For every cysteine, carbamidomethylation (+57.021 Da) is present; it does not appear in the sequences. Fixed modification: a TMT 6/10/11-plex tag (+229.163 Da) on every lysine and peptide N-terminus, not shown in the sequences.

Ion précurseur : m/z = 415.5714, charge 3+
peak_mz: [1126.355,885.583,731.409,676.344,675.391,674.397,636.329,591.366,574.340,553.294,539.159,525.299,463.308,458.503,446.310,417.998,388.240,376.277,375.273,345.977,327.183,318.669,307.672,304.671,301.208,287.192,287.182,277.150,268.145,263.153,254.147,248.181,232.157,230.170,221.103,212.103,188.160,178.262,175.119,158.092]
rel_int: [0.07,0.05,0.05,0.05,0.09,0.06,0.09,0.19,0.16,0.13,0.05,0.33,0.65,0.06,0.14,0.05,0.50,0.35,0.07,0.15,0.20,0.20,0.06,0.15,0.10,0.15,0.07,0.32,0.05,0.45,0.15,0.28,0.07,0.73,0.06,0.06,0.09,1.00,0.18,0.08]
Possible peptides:
1) GEHTQSK (95%)
Elemental formula: C47[13C]8H91N13[15N]2O17
Theoretical neutral mass: 1243.6926 Da
Share of listed intensity explained: 53%
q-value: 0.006
Residues whose order the peaks leave open: E2-H3
Peak assignments: 230.170 [tag ion]; 232.157 [y2++]; 268.145 [b3-H2O++]; 277.150 [b3++]; 287.182 [y3-H2O++]; 287.192 [b1]; 318.669 [b4-H2O++]; 376.277 [y1]; 388.240 [a2]; 463.308 [y2]; 525.299 [a3]; 553.294 [b3]; 574.340 [y3-NH3]; 591.366 [y3]; 636.329 [b4-H2O]; 674.397 [y4-H2O]; 675.391 [y4-NH3]

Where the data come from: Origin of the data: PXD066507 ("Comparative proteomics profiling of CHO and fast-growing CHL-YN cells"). The sample material stems from Cricetulus griseus. Recorded for this sample: tmt channels: CHO-K1-IgG cells, CHL-YN-IgG cells, lung tissue (triplicates); fraction: 12. Peptides were produced with trypsin as the protease. Instrument used: Orbitrap Fusion Lumos. Fragmentation used: HCD.